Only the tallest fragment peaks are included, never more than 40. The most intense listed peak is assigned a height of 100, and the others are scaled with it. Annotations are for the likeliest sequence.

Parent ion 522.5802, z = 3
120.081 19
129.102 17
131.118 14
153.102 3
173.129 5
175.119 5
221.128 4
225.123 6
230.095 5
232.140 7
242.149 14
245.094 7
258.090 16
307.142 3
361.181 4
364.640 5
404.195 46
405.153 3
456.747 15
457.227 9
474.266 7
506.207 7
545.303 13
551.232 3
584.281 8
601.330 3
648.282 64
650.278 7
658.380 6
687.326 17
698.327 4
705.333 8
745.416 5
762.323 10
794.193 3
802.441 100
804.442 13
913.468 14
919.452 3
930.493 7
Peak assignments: 648.282 y5, 404.195 y3, 120.081 imm. F, 687.326 b6-H2O, 129.102 y1-H2O, 762.323 y6, 457.227 b4, 584.281 y5-CH4SO, 705.333 b6, 506.207 internal-PC[Carbamidomethyl]FT, 698.327 y6-CH4SO, 551.232 y4, 307.142 y2
Best candidate: KAPC[Carbamidomethyl]FTVNPM[Oxidation]PC[Carbamidomethyl]K
Chance of being right: 99%
Mods: carbamidomethylation on C4, oxidation on M10 and carbamidomethylation on C12
Theoretical neutral mass: 1564.7200 Da
Precursor error: -0.8 ppm
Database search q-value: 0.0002
Measured neutral mass: 1564.719 Da
Likely also present: IQGSLALEGR, 2+, precursor 522.30. Ions: 175.119 y1, 232.140 y2, 242.149 b2, 361.181 y3, 474.266 y4, 545.303 y5, 745.416 y7, 802.441 y8, 930.493 y9

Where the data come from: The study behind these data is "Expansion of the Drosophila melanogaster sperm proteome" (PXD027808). Sample species: Drosophila melanogaster. Sample conditions: strain: w1118; material: sperm from seminal vesicles; time: 7 days old; medium: cornmeal medium. Cleavage enzyme: trypsin. What were the spectra measured on? Q Exactive.